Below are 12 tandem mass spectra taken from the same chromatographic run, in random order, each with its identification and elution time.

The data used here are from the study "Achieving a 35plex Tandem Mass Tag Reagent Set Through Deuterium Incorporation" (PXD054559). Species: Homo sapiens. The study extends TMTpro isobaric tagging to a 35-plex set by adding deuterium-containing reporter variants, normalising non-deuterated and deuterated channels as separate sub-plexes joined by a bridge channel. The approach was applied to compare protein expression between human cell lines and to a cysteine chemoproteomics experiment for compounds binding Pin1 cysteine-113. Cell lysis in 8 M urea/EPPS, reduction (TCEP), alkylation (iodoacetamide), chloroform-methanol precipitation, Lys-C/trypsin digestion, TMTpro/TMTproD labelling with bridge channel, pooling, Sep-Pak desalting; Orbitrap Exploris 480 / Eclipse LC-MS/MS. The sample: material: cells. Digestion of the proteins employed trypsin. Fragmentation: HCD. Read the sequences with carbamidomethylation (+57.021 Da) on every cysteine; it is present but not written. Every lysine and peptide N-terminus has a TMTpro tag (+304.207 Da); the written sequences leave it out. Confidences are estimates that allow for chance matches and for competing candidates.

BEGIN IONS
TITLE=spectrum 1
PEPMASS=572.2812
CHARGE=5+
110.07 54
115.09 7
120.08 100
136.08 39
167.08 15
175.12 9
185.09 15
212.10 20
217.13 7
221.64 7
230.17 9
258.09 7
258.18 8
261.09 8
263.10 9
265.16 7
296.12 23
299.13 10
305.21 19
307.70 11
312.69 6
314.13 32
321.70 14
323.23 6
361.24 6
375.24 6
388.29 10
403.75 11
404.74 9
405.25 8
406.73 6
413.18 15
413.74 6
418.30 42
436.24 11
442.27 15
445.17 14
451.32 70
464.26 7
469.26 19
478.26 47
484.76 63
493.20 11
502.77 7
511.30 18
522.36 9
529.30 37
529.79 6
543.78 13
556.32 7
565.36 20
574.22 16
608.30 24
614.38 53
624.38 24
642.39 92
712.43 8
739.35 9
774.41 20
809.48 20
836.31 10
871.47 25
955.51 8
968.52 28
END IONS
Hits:
1) HSIPSEMEFDPNSNPPCYK: 99%
Fragment ions: 110.07 = H immonium; 120.08 = F immonium; 136.08 = Y immonium; 167.08 = int(PS-H2O); 185.09 = int(PS); 212.10 = int(PN); 221.64 = b1 2+; 258.09 = int(PC); 261.09 = int(EM); 263.10 = int(FD); 265.16 = b2 2+; 296.12 = int(PSE-H2O); 299.13 = int(PNS); 305.21 = whole tag; 312.69 = b3-H2O 2+; 314.13 = int(PSE); 321.70 = b3 2+; 404.74 = b5-H2O 2+; 413.18 = int(PNSN); 413.74 = b5 2+; 436.24 = y4 2+; 442.27 = b1; 445.17 = int(PSEM); 451.32 = y1; 469.26 = b6-H2O 2+; 478.26 = b6 2+; 484.76 = y5 2+; 511.30 = b2-H2O; 529.30 = b2; 543.78 = b7 2+; 574.22 = int(PSEME); 608.30 = b8 2+; 614.38 = y2; 624.38 = b3-H2O; 642.39 = b3; 739.35 = b10 2+; 774.41 = y3; 871.47 = y4; 955.51 = b6; 968.52 = y5
Elution time: 52.0 minutes

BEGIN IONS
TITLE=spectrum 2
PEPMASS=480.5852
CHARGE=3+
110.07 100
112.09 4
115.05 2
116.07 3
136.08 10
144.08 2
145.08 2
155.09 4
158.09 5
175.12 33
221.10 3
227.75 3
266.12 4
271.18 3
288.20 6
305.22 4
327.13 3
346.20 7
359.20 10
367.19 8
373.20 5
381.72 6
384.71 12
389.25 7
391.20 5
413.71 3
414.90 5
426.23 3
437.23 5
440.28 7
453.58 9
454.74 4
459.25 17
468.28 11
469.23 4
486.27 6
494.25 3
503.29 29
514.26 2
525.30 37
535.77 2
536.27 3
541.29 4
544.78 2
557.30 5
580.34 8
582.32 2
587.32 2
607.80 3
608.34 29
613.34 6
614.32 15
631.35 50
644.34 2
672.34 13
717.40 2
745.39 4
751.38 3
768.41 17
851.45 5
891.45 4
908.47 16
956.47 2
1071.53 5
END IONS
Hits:
1) YGM(ox)HQNTLR: 99%
Fragment ions: 110.07 = H immonium; 112.09 = R-NH3 immonium; 136.08 = Y immonium; 158.09 = y1-NH3; 175.12 = y1; 266.12 = int(HQ); 271.18 = y2-NH3; 288.20 = y2; 305.22 = whole tag; 384.71 = y6 2+; 389.25 = y3; 440.28 = a1; 459.25 = prec-CH4SO 3+; 468.28 = b1; 469.23 = b5 2+; 486.27 = y4-NH3; 503.29 = y4; 525.30 = b2; 608.34 = b3-CH4SO; 613.34 = y5-H2O; 614.32 = y5-NH3; 631.35 = y5; 644.34 = a3; 672.34 = b3; 745.39 = b4-CH4SO; 751.38 = y6-NH3; 768.41 = y6; 851.45 = y7-CH4SO; 908.47 = y8-CH4SO
Elution time: 14.9 minutes

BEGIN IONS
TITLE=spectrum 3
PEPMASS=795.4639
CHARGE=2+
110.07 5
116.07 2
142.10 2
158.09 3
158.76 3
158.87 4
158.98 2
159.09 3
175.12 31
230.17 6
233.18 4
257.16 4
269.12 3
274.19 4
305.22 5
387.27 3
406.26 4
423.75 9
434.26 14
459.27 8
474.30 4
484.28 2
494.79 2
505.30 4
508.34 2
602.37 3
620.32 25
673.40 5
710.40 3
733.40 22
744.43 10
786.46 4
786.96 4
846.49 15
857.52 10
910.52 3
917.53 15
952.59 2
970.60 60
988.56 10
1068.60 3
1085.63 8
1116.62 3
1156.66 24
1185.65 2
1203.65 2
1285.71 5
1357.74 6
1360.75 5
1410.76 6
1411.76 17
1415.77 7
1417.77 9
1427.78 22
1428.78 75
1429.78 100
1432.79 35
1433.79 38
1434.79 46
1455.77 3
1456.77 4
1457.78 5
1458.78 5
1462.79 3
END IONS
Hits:
1) EADLLAAQSLVR: 99%
Fragment ions: 158.09 = y1-NH3; 175.12 = y1; 257.16 = y2-NH3; 274.19 = y2; 305.22 = whole tag; 387.27 = y3; 406.26 = a1; 434.26 = b1; 474.30 = y4; 505.30 = b2; 620.32 = b3; 673.40 = y6; 733.40 = b4; 744.43 = y7; 786.46 = prec-H2O 2+; 786.96 = prec-H2O 2+ isotope; 846.49 = b5; 857.52 = y8; 917.53 = b6; 952.59 = y9-H2O; 970.60 = y9; 988.56 = b7; 1068.60 = y10-NH3; 1085.63 = y10; 1116.62 = b8; 1156.66 = y11; 1185.65 = b9-H2O; 1203.65 = b9
Elution time: 65.3 minutes

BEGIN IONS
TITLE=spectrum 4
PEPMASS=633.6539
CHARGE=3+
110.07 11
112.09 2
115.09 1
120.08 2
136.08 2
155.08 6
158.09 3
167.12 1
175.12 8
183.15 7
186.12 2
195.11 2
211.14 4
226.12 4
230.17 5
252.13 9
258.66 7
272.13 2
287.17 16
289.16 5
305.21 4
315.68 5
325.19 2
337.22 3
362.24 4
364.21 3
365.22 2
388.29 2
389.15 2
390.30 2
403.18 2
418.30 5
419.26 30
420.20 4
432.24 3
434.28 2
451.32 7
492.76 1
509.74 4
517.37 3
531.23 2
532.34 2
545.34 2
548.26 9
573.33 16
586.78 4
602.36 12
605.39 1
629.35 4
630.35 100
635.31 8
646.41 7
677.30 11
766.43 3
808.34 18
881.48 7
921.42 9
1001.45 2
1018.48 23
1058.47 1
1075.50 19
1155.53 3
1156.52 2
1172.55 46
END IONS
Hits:
1) GGPGGPPGPLMEQMGGR: 99%
Fragment ions: 112.09 = R-NH3 immonium; 155.08 = int(GP); 158.09 = y1-NH3; 167.12 = int(PP-CO); 175.12 = y1; 183.15 = int(PL-CO); 195.11 = int(PP); 211.14 = int(PL); 252.13 = int(GPP); 272.13 = y3-NH3; 289.16 = y3; 305.21 = whole tag; 362.24 = b1; 365.22 = int(PGPL); 389.15 = int(MEQ); 403.18 = y4-NH3; 419.26 = b2; 420.20 = y4; 509.74 = y9 2+; 531.23 = y5-NH3; 545.34 = a4; 548.26 = y5; 573.33 = b4; 586.78 = y11 2+; 602.36 = a5; 630.35 = b5; 635.31 = y12 2+; 677.30 = y6; 808.34 = y7; 881.48 = b8; 921.42 = y8; 1001.45 = y9-NH3; 1018.48 = y9; 1058.47 = y10-NH3; 1075.50 = y10; 1155.53 = y11-NH3; 1172.55 = y11
Elution time: 46.6 minutes

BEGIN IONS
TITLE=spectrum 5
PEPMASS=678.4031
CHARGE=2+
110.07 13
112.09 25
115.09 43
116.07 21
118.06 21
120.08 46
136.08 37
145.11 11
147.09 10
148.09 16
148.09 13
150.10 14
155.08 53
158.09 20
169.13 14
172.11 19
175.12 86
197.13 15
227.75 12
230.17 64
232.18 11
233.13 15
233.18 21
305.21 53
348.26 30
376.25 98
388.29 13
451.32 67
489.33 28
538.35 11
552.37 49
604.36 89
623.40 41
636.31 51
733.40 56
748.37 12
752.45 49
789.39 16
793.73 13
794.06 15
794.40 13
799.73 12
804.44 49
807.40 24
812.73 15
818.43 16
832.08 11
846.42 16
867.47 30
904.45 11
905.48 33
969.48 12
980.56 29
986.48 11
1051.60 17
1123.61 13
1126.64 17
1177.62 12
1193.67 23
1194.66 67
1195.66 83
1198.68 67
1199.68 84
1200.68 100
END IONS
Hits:
1) ALDEATK: 99%
Fragment ions: 305.21 = whole tag; 348.26 = a1; 376.25 = b1; 451.32 = y1; 489.33 = b2; 552.37 = y2; 604.36 = b3; 623.40 = y3; 733.40 = b4; 752.45 = y4; 804.44 = b5; 867.47 = y5; 905.48 = b6; 980.56 = y6
Elution time: 25.1 minutes

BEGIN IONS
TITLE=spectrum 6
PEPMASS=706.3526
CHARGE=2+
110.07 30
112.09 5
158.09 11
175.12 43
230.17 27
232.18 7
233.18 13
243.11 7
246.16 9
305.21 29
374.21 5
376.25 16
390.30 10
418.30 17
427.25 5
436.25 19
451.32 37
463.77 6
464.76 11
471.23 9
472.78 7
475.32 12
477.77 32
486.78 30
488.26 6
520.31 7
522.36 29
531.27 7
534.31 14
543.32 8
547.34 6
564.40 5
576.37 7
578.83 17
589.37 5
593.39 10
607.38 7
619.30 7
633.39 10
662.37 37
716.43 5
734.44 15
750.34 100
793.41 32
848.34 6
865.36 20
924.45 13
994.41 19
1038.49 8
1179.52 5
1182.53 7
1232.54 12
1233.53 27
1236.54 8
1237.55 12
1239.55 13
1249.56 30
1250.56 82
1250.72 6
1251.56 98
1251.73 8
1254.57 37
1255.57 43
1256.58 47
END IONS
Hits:
1) IEDMMNQAR: 99%
Fragment ions: 112.09 = R-NH3 immonium; 158.09 = y1-NH3; 175.12 = y1; 246.16 = y2; 305.21 = whole tag; 374.21 = y3; 390.30 = a1; 418.30 = b1; 471.23 = y4-NH3; 488.26 = y4; 547.34 = b2; 619.30 = y5; 662.37 = b3; 750.34 = y6; 793.41 = b4; 848.34 = y7-NH3; 865.36 = y7; 924.45 = b5; 994.41 = y8; 1038.49 = b6
Elution time: 43.5 minutes

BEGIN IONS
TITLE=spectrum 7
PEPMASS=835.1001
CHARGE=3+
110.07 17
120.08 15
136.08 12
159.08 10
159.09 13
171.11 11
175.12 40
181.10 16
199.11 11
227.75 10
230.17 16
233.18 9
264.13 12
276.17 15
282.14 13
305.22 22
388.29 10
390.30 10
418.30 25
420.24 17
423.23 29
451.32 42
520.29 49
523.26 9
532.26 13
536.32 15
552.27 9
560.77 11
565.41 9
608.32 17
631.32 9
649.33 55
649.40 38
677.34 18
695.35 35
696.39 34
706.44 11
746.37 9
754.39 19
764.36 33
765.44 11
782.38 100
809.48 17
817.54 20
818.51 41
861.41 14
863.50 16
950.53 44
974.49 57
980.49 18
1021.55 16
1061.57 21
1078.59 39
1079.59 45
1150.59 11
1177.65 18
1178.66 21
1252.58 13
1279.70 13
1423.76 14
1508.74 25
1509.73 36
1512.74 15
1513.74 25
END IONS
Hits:
1) DTSSSPTTGSTVQSVDLIFTR: 99%
Fragment ions: 120.08 = F immonium; 175.12 = y1; 276.17 = y2; 305.22 = whole tag; 420.24 = b1; 423.23 = y3; 536.32 = y4; 608.32 = b3; 649.40 = y5; 677.34 = b4-H2O; 695.35 = b4; 754.39 = a5; 782.38 = b5; 863.50 = y7; 950.53 = y8; 980.49 = b7; 1061.57 = y9-NH3; 1078.59 = y9; 1079.59 = y9 isotope; 1177.65 = y10; 1178.66 = y10 isotope
Elution time: 70.2 minutes

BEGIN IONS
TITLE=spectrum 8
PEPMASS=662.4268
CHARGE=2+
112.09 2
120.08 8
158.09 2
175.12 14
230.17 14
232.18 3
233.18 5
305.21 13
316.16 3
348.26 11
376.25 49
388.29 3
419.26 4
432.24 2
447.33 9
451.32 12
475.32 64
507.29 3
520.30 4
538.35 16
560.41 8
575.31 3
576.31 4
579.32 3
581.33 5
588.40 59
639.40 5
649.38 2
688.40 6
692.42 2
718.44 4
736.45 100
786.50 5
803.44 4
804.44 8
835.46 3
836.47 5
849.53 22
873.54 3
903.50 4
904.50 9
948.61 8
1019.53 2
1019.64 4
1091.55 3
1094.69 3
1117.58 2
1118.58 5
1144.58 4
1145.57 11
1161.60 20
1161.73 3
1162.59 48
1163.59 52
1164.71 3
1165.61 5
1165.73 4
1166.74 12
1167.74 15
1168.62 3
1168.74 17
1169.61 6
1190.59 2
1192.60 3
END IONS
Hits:
1) AVLPTSK: 99%
Fragment ions: 305.21 = whole tag; 348.26 = a1; 376.25 = b1; 447.33 = a2; 451.32 = y1; 475.32 = b2; 538.35 = y2; 560.41 = a3; 588.40 = b3; 639.40 = y3; 718.44 = y4-H2O; 736.45 = y4; 786.50 = b5; 849.53 = y5; 873.54 = b6; 948.61 = y6
Elution time: 37.7 minutes

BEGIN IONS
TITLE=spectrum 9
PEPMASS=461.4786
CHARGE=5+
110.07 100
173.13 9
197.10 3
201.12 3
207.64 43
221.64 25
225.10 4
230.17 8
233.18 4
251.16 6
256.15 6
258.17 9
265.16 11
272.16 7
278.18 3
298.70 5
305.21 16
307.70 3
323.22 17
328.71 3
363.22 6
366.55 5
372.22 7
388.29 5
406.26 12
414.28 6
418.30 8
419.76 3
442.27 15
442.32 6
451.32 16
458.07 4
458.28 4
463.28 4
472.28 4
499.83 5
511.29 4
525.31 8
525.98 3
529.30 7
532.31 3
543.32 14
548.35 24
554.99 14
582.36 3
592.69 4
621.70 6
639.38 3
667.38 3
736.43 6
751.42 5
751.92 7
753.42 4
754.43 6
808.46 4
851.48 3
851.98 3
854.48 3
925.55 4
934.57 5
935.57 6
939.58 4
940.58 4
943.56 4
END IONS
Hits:
1) THLSLSHQPDKK: 99%
Fragment ions: 110.07 = H immonium; 173.13 = int(LS-CO); 197.10 = int(SH-CO); 201.12 = int(LS); 225.10 = int(SH); 272.16 = b2 2+; 305.21 = whole tag; 328.71 = b3 2+; 363.22 = b4-H2O 2+; 372.22 = b4 2+; 406.26 = b1; 419.76 = b5-H2O 2+; 442.32 = y2 2+; 451.32 = y1; 458.07 = prec-NH3 5+; 458.28 = prec-NH3 5+ isotope; 463.28 = b6-H2O 2+; 472.28 = b6 2+; 499.83 = y3 2+; 525.31 = b2-H2O; 543.32 = b2; 548.35 = y4 2+; 925.55 = b6-H2O; 943.56 = b6
Elution time: 21.3 minutes

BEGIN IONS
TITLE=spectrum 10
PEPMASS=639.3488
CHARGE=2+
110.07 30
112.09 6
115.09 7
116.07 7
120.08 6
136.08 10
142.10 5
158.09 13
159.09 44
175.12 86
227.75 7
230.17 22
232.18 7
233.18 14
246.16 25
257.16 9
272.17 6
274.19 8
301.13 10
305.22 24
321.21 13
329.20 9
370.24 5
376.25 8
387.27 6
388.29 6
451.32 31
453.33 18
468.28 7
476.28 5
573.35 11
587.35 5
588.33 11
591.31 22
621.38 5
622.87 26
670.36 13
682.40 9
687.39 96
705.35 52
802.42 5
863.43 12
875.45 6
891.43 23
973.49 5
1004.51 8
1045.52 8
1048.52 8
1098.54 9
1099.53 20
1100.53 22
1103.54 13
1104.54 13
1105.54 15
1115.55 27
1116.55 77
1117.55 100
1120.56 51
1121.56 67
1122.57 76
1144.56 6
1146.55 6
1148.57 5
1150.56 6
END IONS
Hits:
1) GNDNWLVR: 99%
Fragment ions: 112.09 = R-NH3 immonium; 158.09 = y1-NH3; 159.09 = W immonium; 175.12 = y1; 257.16 = y2-NH3; 274.19 = y2; 305.22 = whole tag; 370.24 = y3-NH3; 387.27 = y3; 476.28 = b2; 573.35 = y4; 591.31 = b3; 670.36 = y5-NH3; 687.39 = y5; 705.35 = b4; 802.42 = y6; 863.43 = a5; 891.43 = b5; 1004.51 = b6
Elution time: 37.4 minutes

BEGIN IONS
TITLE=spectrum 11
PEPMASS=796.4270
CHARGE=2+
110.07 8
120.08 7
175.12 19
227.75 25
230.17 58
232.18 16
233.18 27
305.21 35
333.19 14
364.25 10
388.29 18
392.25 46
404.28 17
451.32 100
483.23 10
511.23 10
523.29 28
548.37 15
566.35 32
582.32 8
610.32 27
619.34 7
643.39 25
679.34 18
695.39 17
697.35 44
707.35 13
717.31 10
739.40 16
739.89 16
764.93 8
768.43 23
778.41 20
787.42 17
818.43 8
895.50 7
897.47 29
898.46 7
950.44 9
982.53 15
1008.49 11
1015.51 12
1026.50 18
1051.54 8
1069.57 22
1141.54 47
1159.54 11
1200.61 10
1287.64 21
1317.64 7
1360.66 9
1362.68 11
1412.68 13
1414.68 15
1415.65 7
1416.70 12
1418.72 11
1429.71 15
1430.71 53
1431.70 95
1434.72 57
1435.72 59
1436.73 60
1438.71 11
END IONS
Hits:
1) SMSSVTEDK: 99%
Fragment ions: 305.21 = whole tag; 364.25 = a1; 392.25 = b1; 451.32 = y1; 523.29 = b2; 566.35 = y2; 582.32 = a3; 610.32 = b3; 679.34 = b4-H2O; 695.39 = y3; 697.35 = b4; 778.41 = b5-H2O; 787.42 = prec-H2O 2+; 895.50 = y5; 897.47 = b6; 982.53 = y6; 1008.49 = b7-H2O; 1026.50 = b7; 1069.57 = y7; 1141.54 = b8; 1200.61 = y8
Elution time: 25.8 minutes

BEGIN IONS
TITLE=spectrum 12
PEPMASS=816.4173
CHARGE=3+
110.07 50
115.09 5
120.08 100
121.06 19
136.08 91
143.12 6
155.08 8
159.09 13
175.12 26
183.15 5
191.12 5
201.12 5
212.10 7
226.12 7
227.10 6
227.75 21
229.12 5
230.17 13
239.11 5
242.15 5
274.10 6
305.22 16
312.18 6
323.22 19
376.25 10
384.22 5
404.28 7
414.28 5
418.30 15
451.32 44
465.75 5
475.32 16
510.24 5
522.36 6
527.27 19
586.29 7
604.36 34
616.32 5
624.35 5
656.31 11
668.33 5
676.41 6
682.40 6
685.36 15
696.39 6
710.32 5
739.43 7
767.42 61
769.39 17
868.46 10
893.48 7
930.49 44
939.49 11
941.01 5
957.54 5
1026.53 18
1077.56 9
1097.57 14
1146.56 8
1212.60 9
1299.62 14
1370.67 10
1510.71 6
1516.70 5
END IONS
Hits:
1) AVEYYFASDASAVIEHTNR: 90%
Fragment ions: 110.07 = H immonium; 120.08 = F immonium; 136.08 = Y immonium; 175.12 = y1; 201.12 = int(VE-CO); 229.12 = int(VE); 239.11 = int(HT); 274.10 = int(ASD); 305.22 = whole tag; 376.25 = b1; 475.32 = b2; 510.24 = y4-NH3; 527.27 = y4; 604.36 = b3; 656.31 = y5; 739.43 = a4; 767.42 = b4; 769.39 = y6; 868.46 = y7; 930.49 = b5; 939.49 = y8; 1026.53 = y9; 1077.56 = b6; 1097.57 = y10; 1212.60 = y11; 1299.62 = y12; 1370.67 = y13
Elution time: 88.6 minutes